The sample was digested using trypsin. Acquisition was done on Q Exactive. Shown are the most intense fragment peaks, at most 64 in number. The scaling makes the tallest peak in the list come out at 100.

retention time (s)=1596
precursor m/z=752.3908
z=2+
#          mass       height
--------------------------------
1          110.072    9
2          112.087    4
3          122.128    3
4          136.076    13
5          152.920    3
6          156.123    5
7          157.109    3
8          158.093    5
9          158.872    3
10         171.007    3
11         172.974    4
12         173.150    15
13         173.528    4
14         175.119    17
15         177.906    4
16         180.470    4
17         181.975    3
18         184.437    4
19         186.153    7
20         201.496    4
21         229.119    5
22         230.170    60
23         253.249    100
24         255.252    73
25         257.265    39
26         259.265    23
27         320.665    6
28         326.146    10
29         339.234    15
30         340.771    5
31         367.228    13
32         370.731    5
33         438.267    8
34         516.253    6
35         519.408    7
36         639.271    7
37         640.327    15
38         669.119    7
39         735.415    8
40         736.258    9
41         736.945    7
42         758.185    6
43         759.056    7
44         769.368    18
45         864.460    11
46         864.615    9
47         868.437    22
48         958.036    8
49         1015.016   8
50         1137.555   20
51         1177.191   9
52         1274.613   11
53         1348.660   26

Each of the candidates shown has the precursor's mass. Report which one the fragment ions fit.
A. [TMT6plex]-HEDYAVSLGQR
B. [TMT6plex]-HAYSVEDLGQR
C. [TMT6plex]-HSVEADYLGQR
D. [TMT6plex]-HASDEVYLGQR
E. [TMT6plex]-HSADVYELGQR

D, that is, [TMT6plex]-HASDEVYLGQR. Matching the b and y ions to the spectrum gives 4 for A, 5 for B, 5 for C, 10 for D and 6 for E.

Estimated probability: 99%
Marked peaks: [(110.072, "Imm-H"), (112.087, "Imm-R-NH3"), (136.076, "Imm-Y"), (157.109, "y1-H2O+"), (158.093, "y1-NH3+"), (175.119, "y1+"), (230.170, "intact tag"), (339.234, "a1+"), (367.228, "b1+"), (438.267, "b2+"), (516.253, "b7++"), (640.327, "b4+"), (735.415, "y6+"), (769.368, "b5+"), (864.460, "y7+"), (868.437, "b6+"), (1137.555, "y10+")]